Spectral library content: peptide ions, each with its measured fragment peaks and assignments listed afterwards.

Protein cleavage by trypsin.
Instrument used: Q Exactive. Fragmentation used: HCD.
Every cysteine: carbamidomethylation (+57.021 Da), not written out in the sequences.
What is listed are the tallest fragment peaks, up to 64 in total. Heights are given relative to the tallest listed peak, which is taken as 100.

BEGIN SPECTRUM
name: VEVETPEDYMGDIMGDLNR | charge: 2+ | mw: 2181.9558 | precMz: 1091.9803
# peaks
#1 102.0555, 4 "immonium E"
#2 110.0713, 4
#3 120.0809, 6
#4 129.1021, 4
#5 130.0500, 2
#6 136.0754, 11 "immonium Y"
#7 159.0922, 2
#8 173.1284, 4
#9 175.1188, 10 "y(1)"
#10 183.1127, 11
#11 185.0919, 3
#12 187.1444, 3
#13 195.0757, 2
#14 197.1286, 2
#15 199.1086, 7 "TP internal"
#16 201.1229, 37 "a(2)"
#17 211.1071, 9 "b(2)-H2O"
#18 213.0867, 14 "ET-H2O internal"
#19 227.1025, 8 "PE internal"
#20 229.1178, 100 "b(2)"
#21 231.0978, 7 "ET internal"
#22 235.1076, 2
#23 245.1282, 4
#24 285.1442, 6
#25 286.1395, 3 "GDI internal"
#26 289.1610, 6 "y(2)"
#27 294.1440, 4
#28 312.1547, 16 "VET-H2O internal"
#29 326.1708, 3
#30 328.1858, 17 "b(3)"
#31 330.1648, 17 "VET internal"
#32 340.1500, 4 "EVE-H2O internal"
#33 342.1297, 18 "PED internal"
#34 350.1372, 3
#35 358.1601, 9 "EVE internal"
#36 384.2122, 3
#37 402.2450, 16 "y(3)"
#38 411.2223, 3
#39 423.1896, 3
#40 429.2332, 4 "a(4)"
#41 441.1988, 12
#42 443.1749, 4 "TPED internal"
#43 457.2269, 5 "b(4)"
#44 459.2061, 8 "EVET internal"
#45 477.1955, 5
#46 505.1903, 6 "PEDY internal"
#47 517.2709, 3 "y(4)"
#48 540.2651, 3 "b(5)-H2O"
#49 558.2745, 5 "b(5)"
#50 560.2354, 2
#51 574.2946, 14 "y(5)"
#52 705.3323, 16 "y(6)"
#53 804.8346, 3 "y(14)-NH3 2+"
#54 813.3431, 7 "y(14) 2+"
#55 818.4160, 13 "y(7)"
#56 933.4362, 2 "y(8)"
#57 990.4649, 20 "y(9)"
#58 1121.5063, 11 "y(10)"
#59 1122.4952, 5
#60 1284.5443, 6
#61 1399.5881, 3 "y(12)"
#62 1400.5996, 3 "y(12) isotope"
#63 1625.6870, 12 "y(14)"
#64 1627.6575, 4
END SPECTRUM
Match confidence: high